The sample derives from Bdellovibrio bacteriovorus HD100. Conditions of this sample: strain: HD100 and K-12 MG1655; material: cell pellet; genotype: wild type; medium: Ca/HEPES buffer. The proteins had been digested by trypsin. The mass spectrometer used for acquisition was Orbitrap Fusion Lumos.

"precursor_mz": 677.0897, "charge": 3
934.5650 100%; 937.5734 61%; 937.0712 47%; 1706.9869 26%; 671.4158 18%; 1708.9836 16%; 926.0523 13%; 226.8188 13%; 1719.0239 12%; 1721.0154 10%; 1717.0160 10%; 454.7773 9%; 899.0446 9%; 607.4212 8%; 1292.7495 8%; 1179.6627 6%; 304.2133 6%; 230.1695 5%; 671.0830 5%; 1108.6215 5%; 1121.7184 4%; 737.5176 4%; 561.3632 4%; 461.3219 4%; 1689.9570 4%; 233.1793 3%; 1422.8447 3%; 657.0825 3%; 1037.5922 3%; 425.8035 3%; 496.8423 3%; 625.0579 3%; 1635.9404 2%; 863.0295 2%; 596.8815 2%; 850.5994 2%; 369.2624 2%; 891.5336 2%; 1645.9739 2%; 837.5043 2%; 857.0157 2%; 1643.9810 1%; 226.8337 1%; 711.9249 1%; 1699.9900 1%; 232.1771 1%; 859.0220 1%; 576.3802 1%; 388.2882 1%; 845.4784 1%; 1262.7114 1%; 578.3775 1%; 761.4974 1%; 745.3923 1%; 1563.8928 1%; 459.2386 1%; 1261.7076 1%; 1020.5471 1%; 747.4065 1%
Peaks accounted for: y2^2 304.21; b1^2 369.26; b2^2 425.80; y5^2 454.78; b3^2 461.32; b4^2 496.84; b5^2 561.36; b6^2 596.88; y2 607.42; precursor-18^3 671.08; precursor-17^3 671.42; b8^2 711.92; b1 737.52; y4 837.50; b2 850.60; y6 1037.59; y7 1108.62; b5 1121.72; y8 1179.66; y9 1292.75; b8 1422.84
Interpretation: [TMTpro]-K[TMTpro]LAAEATEK[TMTpro]R (firm)
Monoisotopic mass: 2028.2513 Da | Explained intensity: 22% | Backbone bonds with an ion: 7 of 9 | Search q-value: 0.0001 | Species: Bdellovibrio bacteriovorus | Stretches of unproven order: T7-E8, K9-R10